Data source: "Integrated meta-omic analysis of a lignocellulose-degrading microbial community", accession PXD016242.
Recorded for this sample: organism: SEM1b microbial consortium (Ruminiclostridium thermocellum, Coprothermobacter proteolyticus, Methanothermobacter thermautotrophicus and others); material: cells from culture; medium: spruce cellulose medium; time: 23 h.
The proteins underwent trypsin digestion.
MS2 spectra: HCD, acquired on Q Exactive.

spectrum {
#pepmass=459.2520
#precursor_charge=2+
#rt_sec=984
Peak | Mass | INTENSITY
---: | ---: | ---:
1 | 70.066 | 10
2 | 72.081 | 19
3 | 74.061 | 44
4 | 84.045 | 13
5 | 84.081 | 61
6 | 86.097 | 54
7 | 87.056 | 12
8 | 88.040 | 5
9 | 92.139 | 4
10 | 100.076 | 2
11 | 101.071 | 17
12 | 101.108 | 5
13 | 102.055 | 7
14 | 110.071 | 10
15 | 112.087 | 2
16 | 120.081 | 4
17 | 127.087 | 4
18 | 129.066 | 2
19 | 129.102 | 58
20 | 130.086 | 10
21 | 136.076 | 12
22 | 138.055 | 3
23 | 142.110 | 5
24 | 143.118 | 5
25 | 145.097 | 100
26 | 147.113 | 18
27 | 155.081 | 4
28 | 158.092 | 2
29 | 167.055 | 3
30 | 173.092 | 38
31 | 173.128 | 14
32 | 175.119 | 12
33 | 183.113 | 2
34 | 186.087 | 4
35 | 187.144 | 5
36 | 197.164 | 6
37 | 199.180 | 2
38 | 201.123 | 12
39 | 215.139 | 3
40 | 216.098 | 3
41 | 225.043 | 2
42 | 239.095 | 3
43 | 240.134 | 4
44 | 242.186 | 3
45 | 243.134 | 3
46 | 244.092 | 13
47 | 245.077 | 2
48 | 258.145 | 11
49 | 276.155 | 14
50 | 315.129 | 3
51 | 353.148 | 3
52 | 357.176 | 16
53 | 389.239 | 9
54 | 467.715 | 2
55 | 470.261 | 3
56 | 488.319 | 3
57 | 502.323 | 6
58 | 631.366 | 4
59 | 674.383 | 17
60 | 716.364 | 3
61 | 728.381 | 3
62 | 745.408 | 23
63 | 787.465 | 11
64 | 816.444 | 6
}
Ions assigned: {"a2": 145.097, "imm K-NH3": 84.081, "y1-H2O": 129.102, "imm L/I": 86.097, "a1": 74.061, "b2": 173.092, "y6": 745.408, "y1": 147.113, "internal NEL": 357.176, "y2": 276.155, "imm E-H2O": 84.045, "internal NE": 244.092, "imm N": 87.056, "y2-H2O": 258.145, "y1-NH3": 130.086, "y3": 389.239, "imm E": 102.055, "y4": 502.323, "y7": 816.444, "imm K": 101.108, "y5": 631.366, "b2-H2O": 155.081, "internal AN": 186.087, "internal EL-CO": 215.139, "internal NE-CO": 216.098, "internal EL": 243.134, "internal ANE": 315.129, "y6-NH3": 728.381, "internal NELI": 470.261, "internal AN-CO": 158.092}
Likeliest peptide: TANELIEK
Reliability: 0.99
Modifications: none
Molecular formula: C39H68N10O15
Mass error: +3.1 ppm
Explained intensity: 72%
Bonds covered: 7 of 7
From protein: Pyruvate, phosphate dikinase (Cthe_1308, A3DF11)
Taxon: Acetivibrio thermocellus
Neutral mass: 916.489 Da